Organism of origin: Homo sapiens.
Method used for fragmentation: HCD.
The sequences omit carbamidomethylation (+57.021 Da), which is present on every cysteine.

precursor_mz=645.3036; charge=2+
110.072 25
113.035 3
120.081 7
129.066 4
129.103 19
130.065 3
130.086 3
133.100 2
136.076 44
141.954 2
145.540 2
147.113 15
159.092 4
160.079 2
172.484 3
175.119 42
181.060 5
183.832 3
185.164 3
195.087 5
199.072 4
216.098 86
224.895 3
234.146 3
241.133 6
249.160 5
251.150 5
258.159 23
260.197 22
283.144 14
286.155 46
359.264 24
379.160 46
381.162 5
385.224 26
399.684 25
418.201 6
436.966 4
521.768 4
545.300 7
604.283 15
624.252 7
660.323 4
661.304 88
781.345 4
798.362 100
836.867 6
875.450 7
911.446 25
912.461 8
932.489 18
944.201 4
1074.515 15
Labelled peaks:
- y1 +R, 175.119
- y3 +QD, 418.201
- y4 +W, 604.283
- y5 +G, 661.304
- y6 +H, 798.362
- y6^2, 399.684
- y7 +I, 911.446
- y8 +Y, 1074.515
- b2 +TN, 216.098
- b3 +Y, 379.160
- b2-NH3, 199.072
- int(HG), 195.087
- int(IH), 251.150
- immonium H, 110.072
- immonium Y, 136.076
- immonium W, 159.092
Best match: TNYIHGWQDR
Certainty: 0.99
Modified residues: none; Monoisotopic mass: 1288.5949 Da; Error: -1.7 ppm; Intensity explained: 62%; Backbone bonds with an ion: 7 of 9; Protein: Ceramide transfer protein (CERT1, Q9Y5P4); Organism: Homo sapiens; Order not shown by the fragments: T1-N2, Q8-D9